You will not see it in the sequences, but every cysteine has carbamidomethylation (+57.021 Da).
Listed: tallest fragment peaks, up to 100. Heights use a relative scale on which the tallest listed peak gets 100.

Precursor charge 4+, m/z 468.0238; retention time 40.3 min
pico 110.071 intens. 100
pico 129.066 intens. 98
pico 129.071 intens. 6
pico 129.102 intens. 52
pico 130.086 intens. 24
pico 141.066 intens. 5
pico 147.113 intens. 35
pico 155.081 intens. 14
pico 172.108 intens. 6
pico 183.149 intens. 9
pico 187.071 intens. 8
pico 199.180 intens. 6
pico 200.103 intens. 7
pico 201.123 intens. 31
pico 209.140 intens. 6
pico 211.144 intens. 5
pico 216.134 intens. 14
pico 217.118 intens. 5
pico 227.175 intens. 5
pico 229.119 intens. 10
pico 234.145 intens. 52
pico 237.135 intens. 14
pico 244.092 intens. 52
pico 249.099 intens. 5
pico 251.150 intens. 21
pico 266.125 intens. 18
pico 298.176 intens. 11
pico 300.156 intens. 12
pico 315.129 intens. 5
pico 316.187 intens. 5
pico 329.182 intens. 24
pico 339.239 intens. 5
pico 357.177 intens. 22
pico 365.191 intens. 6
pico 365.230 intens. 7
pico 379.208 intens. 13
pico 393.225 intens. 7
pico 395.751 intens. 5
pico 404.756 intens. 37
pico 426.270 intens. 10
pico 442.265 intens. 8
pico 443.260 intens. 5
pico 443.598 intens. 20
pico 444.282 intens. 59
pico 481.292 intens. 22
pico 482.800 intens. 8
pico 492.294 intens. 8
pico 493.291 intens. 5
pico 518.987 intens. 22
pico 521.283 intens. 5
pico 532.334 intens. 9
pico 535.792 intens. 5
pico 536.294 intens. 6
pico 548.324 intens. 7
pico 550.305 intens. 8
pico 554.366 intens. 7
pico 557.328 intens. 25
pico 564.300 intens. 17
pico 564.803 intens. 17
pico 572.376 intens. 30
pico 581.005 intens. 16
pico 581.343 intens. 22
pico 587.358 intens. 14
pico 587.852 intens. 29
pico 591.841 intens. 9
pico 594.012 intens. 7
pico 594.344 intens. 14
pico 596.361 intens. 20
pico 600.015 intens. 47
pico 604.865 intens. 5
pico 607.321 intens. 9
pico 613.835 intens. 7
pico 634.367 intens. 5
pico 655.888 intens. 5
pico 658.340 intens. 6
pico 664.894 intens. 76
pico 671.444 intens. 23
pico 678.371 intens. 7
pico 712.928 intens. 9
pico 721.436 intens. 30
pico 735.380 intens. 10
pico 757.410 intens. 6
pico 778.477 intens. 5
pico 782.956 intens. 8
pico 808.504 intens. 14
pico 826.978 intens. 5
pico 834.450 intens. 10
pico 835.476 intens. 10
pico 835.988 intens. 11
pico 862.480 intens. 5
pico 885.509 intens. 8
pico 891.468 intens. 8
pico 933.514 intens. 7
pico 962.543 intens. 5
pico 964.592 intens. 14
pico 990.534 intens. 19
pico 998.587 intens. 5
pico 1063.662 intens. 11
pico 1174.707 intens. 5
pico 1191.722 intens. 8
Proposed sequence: AGADILHQVGVHVKPISK
Conf.: almost certain
Calculated mass: 1868.0632 Da
Mass error: +1.5 ppm
Bonds covered: 15 of 17
Neutral mass: 1868.066 Da
Order taken from the database: G10-V11, P15-I16
Peak identities: imm. H at 110.071, b2+ at 129.066, y1-H2O+ at 129.102, y1-NH3+ at 130.086, y1+ at 147.113, a3+ at 172.108, PI-CO internal at 183.149, AD internal at 187.071, IL-CO internal at 199.180, b3+ at 200.103, IS internal at 201.123, VH-CO internal at 209.140, PI internal at 211.144, y2-H2O+ at 216.134, y2-NH3+ at 217.118, IL internal at 227.175, DI internal at 229.119, y2+ at 234.145, VH internal at 237.135, GAD internal at 244.092, LH internal at 251.150, HQ internal at 266.125, PIS internal at 298.176, ADI internal at 300.156, b4+ at 315.129, KPI internal at 339.239, GADI internal at 357.177, HQV internal at 365.191, HVK internal at 365.230, LHQ internal at 379.208, VGVH internal at 393.225, y7-H2O++ at 395.751, y7++ at 404.756, y4-H2O+ at 426.270, y12+++ at 443.598, y4+ at 444.282, y13+++ at 481.292, y9++ at 482.800, ILHQ internal at 492.294, y14+++ at 518.987, y10++ at 532.334, y5-H2O+ at 554.366, y15+++ at 557.328, y5+ at 572.376, y16+++ at 581.005, y16+++ 13C at 581.343, y11-H2O++ at 587.358, y11-NH3++ at 587.852, y11++ at 596.361, y17+++ at 600.015, y12-H2O++ at 655.888, y12++ at 664.894, y6+ at 671.444, y13-NH3++ at 712.928, y13++ at 721.436, y7+ at 808.504, y15-NH3++ at 826.978, y9+ at 964.592, y10+ at 1063.662, y11+ at 1191.722

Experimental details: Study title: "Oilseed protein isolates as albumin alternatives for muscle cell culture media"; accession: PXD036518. Recorded for this sample: organism: Brassica napus; material: rapeseed protein isolate; extract: alkaline extraction, acid precipitation, soluble at pH 7.2, ultrafiltration 3 kDa. Digest: trypsin. For these measurements the instrument was Orbitrap Exploris 480 and fragmentation was done by HCD.